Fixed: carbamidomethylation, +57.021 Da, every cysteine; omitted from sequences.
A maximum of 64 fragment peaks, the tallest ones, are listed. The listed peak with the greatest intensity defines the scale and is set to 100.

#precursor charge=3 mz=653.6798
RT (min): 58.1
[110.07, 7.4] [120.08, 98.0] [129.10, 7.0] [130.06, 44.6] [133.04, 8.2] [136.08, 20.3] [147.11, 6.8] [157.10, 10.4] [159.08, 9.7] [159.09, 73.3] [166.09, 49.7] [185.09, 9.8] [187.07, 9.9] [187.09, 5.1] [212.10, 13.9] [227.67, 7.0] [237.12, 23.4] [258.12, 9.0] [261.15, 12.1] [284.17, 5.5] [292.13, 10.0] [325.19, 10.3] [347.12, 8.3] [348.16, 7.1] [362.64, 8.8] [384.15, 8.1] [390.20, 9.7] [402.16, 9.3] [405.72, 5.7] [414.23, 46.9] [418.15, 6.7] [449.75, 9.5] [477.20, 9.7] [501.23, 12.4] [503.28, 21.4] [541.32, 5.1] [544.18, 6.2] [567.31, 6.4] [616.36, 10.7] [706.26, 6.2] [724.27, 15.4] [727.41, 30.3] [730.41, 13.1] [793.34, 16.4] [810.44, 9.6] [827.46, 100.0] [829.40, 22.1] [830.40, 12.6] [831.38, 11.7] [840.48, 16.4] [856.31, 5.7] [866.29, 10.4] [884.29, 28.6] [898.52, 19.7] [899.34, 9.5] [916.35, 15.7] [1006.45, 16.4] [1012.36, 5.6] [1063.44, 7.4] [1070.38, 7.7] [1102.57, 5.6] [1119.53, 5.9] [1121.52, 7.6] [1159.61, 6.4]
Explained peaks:
m/z 147.11: y_1
m/z 284.17: y_2
m/z 727.41: y_7
m/z 840.48: y_8
m/z 810.44: y_15++
m/z 793.34: b_7
m/z 1006.45: b_9
m/z 1119.53: b_10
m/z 129.10: y_1-H2O
m/z 110.07: Imm-H
Suggested sequence: DHSPQLDVNLLGSSVIHK [90%]
Explained intensity: 12%
Backbone bonds with an ion: 7 of 17
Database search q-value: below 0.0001
Protein: Actin filament-associated protein 1-like 2 (AFAP1L2, Q8N4X5)
Protein positions: 211-228
Species: Homo sapiens
Further peaks fit a co-eluting peptide: DATNVGDEGGFAPNILENK, charge 3, m/z 654.31; its peaks: b_2 187.07, y_2 261.15, y_3 390.20, b_4 402.16, b_5 501.23, y_4 503.28, y_5 616.36, y_7 827.46

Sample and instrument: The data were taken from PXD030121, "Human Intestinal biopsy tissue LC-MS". This one is from Homo sapiens. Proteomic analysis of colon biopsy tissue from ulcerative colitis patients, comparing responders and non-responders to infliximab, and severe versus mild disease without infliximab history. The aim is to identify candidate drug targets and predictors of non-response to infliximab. Experimental condition: material: colon biopsy tissue; clinical group: severe ulcerative colitis; treatment: none (no infliximab history). The peptides result from digestion with trypsin. Data were collected with HCD fragmentation on Orbitrap Exploris 480.